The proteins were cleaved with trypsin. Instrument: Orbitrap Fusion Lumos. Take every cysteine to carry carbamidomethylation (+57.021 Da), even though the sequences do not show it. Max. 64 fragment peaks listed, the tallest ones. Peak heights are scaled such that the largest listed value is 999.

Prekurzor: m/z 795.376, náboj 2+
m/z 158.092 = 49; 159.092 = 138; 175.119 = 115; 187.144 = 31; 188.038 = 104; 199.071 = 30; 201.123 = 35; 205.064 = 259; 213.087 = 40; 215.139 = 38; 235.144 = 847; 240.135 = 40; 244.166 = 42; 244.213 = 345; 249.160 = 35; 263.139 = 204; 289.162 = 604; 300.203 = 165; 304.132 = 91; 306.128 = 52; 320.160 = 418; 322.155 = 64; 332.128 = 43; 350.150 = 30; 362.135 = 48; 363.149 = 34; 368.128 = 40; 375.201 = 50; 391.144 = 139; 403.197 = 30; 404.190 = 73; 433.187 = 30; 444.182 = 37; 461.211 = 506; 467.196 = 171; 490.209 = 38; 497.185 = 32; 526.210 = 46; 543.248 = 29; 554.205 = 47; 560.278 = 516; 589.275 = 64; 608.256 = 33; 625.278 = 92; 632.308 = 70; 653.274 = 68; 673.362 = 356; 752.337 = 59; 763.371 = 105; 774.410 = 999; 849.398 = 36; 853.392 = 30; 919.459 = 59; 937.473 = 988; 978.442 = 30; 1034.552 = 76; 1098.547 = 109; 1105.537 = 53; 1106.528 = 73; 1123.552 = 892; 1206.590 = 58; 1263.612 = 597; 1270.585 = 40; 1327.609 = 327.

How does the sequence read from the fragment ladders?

The precursor at m/z 795.376, charge 2+, has a neutral mass of 1588.737 Da.

y series read C-terminus first; origin at water plus a proton (19.018):
y1 175.119: +156.101 = R
y ion 289.162: +114.043 = maybe N, or G + G
y ion 404.190: +115.028 = D
y ion 461.211: +57.021 = G
y ion 560.278: +99.067 = V
y ion 673.362: +113.084 = L/I
y ion 774.410: +101.048 = T
y ion 937.473: +163.063 = Y
y ion 1123.552: +186.079 = W
y ion 1270.585: +147.033 = M(+15.99)
y ion 1327.609: +57.024 = G
From the final y ion to the full peptide (MH+): 262.14 = a gap that could be V + Y

Reading from the N-terminal end, the b series starts at a proton (1.007):
b2 263.139: +262.132 = a gap that could be V + Y
b3 320.160: +57.021 = G
b4 467.196: +147.036 = M(+15.99)
b5 653.274: +186.078 = W

That gives <gap 262.132>GM[Oxidation]WYTLVGD<gap 114.043>R; these steps do not settle the rest. L = Leu or Ile.

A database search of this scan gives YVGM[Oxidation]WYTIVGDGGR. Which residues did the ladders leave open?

262.132: YV, 262.132 by calculation
114.043: GG, 114.043 by calculation
Its calculated mass is 1588.734 Da, and the precursor gives 1588.737.

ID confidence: almost certain, 99%
Marked peaks:
mz,ion
158.092,y1-NH3
159.092,immonium W
175.119,y1
187.144,internal TI-CO
205.064,internal GM[Oxidation]
215.139,internal TI
235.144,a2
263.139,b2
289.162,y3
304.132,internal VGM[Oxidation]
320.160,b3
322.155,internal WY-CO
350.150,internal WY
391.144,internal GM[Oxidation]W
403.197,b4-CH4SO
404.190,y4
444.182,y5-NH3
461.211,y5
467.196,b4
490.209,internal VGM[Oxidation]W
497.185,internal M[Oxidation]WY
543.248,y6-NH3
554.205,internal GM[Oxidation]WY
560.278,y6
589.275,b5-CH4SO
625.278,a5
653.274,b5
673.362,y7
752.337,b6-CH4SO
763.371,p-CH4SO++
774.410,y8
853.392,b7-CH4SO
919.459,y9-H2O
937.473,y9
1105.537,y10-H2O
1106.528,y10-NH3
1123.552,y10
1206.590,y11-CH4SO
1263.612,y12-CH4SO
1270.585,y11
1327.609,y12